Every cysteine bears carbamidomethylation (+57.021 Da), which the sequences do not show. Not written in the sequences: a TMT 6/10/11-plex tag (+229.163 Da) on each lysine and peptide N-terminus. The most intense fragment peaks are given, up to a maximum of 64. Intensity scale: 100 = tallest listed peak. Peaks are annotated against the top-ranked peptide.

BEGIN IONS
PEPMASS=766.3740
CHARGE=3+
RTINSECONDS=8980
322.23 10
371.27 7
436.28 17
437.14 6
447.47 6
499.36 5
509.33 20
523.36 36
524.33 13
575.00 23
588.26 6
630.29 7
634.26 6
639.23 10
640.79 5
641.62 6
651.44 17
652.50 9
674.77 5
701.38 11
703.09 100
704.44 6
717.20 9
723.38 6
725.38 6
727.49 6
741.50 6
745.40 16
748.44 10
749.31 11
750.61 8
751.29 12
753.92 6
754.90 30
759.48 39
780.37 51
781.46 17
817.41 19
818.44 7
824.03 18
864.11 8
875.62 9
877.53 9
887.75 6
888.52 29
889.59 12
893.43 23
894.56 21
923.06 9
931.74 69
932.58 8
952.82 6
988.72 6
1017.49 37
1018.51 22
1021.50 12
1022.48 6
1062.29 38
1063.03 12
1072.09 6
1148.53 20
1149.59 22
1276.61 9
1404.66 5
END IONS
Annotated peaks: 322.23 [y(2)], 436.28 [y(3)], 523.36 [y(4)], 651.44 [y(5)], 780.37 [y(6)], 893.43 [y(7)], 447.47 [y(7)(2+)], 1021.50 [y(8)], 1149.59 [y(9)], 640.79 [y(10)(2+)], 704.44 [b(4)], 817.41 [b(5)], 888.52 [b(6)], 1017.49 [b(7)], 509.33 [b(7)(2+)], 1148.53 [b(8)], 575.00 [b(8)(2+)], 1276.61 [b(9)], 639.23 [b(9)(2+)], 1404.66 [b(10)], 703.09 [b(10)(2+)], 759.48 [b(11)(2+)], 824.03 [b(12)(2+)], 931.74 [b(14)(2+)], 988.72 [b(15)(2+)], 1062.29 [b(16)(2+)], 634.26 [y(5)-NH3], 750.61 [b(11)-H2O(2+)], 437.14 [y(3)+i], 524.33 [y(4)+i], 652.50 [y(5)+i], 781.46 [y(6)+i], 818.44 [b(5)+i], 889.59 [b(6)+i], 1018.51 [b(7)+i], 1022.48 [y(8)+i]
Best candidate: MDDLLAEMQQIEQSNFR, 99%
Precursor mass error: -1.3 ppm
Backbone bonds with an ion: 13 of 16
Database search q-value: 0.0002
From protein: Peroxisomal targeting signal 1 receptor (PEX5, P50542)

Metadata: The specimen is from Homo sapiens. Proteins were subjected to digestion with trypsin. Which instrument and fragmentation? Orbitrap Fusion Lumos and CID. Fragment masses are of low resolution, good to about 0.5 m/z.